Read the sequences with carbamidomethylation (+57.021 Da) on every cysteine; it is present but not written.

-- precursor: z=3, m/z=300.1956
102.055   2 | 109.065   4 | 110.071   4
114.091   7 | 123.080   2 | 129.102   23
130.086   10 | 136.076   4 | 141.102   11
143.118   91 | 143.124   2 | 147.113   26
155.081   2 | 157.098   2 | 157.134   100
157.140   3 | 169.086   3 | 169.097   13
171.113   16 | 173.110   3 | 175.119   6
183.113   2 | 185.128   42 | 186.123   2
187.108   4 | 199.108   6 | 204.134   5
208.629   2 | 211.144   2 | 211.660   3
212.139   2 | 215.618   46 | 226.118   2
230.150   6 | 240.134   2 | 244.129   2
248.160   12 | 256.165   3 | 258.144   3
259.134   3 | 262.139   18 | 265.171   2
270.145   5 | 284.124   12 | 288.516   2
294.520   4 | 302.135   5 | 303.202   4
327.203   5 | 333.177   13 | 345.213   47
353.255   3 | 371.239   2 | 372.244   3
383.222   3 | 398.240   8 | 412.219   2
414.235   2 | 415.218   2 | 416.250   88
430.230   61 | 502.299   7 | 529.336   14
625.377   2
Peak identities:
- y(1) +K, 147.113
- y(3) +GV, 303.202
- b(2)^2+ +KK, 129.102
- b(6)^2+, 327.203
- y(1)-NH3, 130.086
- y(4)-H2O, 414.235
- y(4)-NH3, 415.218
- b(3)-NH3, 353.255
- prec-NH3^3+, 294.520
- imm. E, 102.055
Proposed peptide: KKLPEGVK, 90%
Mods: none; Elemental formula: C41H75N11O11; Explained intensity: 10%; Cleavages seen: 4 of 7; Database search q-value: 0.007; Observed mass: 897.565 Da; Residues the ladder does not order: L3-E5

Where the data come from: Proteins were cut into peptides with trypsin. How were the spectra acquired? On Orbitrap Exploris 480, using HCD.